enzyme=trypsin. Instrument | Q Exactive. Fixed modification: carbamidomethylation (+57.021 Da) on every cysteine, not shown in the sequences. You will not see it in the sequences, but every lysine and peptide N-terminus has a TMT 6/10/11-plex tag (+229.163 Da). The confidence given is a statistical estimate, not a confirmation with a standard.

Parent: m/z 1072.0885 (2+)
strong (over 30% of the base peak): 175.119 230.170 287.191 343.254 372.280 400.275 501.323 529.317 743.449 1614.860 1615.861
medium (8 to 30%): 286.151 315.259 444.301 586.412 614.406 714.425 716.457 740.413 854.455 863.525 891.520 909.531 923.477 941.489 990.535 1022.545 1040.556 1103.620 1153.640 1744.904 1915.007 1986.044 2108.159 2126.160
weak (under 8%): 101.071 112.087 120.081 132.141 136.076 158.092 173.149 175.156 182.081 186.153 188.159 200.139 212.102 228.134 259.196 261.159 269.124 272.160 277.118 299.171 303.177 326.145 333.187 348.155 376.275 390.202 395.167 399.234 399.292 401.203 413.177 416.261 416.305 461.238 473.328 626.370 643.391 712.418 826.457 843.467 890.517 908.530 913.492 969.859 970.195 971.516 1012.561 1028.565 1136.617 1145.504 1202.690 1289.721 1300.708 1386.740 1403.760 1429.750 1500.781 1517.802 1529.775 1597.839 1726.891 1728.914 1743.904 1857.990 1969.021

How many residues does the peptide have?
The peptide is 17 residues long.

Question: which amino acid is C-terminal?
Arginine (R)

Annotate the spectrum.
175.119 y1 +R, 303.177 y2 +Q, 416.261 y3 +L, 643.391 y5 +IN, 714.425 y6 +A, 843.467 y7 +E, 990.535 y8 +F, 1103.620 y9 +L, 1202.690 y10 +V, 1289.721 y11 +S, 1403.760 y12 +N, 1517.802 y13 +N, 1614.860 y14 +P, 1743.904 y15 +E, 287.191 b1 +G, 400.275 b2 +I, 529.317 b3 +E, 626.370 b4 +P, 740.413 b5 +N, 854.455 b6 +N, 941.489 b7 +S, 1040.556 b8 +V, 1153.640 b9 +L, 1300.708 b10 +F, 1429.750 b11 +E, 1500.781 b12 +A, 158.092 y1-NH3, 286.151 y2-NH3, 399.234 y3-NH3, 1386.740 y12-NH3, 1597.839 y14-NH3, 923.477 b7-H2O, 1022.545 b8-H2O, 1136.617 b9-NH3, 259.196 a1, 372.280 a2, 501.323 a3, 712.418 a5, 826.457 a6, 913.492 a7, 1012.561 a8, 200.139 int IN-CO, 212.102 int PN, 228.134 int IN, 261.159 int LF, 277.118 int FE, 299.171 int AIN, 326.145 int PNN, 348.155 int FEA, 390.202 int LFE, 413.177 int PNNS, 461.238 int LFEA, 101.071 imm(Q), 112.087 imm(R-NH3), 120.081 imm(F), 230.170 intact tag

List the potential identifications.
GIEPNNSVLFEAINLQR
P(correct): 99%